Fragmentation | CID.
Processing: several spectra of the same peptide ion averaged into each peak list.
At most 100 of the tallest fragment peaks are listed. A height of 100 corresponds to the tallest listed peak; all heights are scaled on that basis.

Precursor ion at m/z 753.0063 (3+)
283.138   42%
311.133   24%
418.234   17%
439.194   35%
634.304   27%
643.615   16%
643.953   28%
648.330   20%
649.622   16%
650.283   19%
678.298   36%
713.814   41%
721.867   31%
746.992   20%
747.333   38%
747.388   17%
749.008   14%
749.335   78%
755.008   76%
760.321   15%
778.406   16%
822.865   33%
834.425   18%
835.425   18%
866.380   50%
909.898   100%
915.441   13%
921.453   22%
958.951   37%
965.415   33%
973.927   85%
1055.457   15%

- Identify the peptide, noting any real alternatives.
  FYQSSFAAGDDFSSLTDDRK - very high

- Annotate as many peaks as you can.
  283.138,a2
311.133,b2
418.234,y3
439.194,b3
634.304,y5
649.622,y18^3
678.298,y12^2
713.814,y13^2
746.992,parent-H2O^3
747.333,parent-H2O^3 isotope
747.388,y6
749.335,y14^2
760.321,b6
822.865,y15^2
834.425,y7
835.425,y7 isotope
866.380,y16^2
909.898,y17^2
921.453,y8
965.415,y18-NH3^2
973.927,y18^2
1055.457,y19^2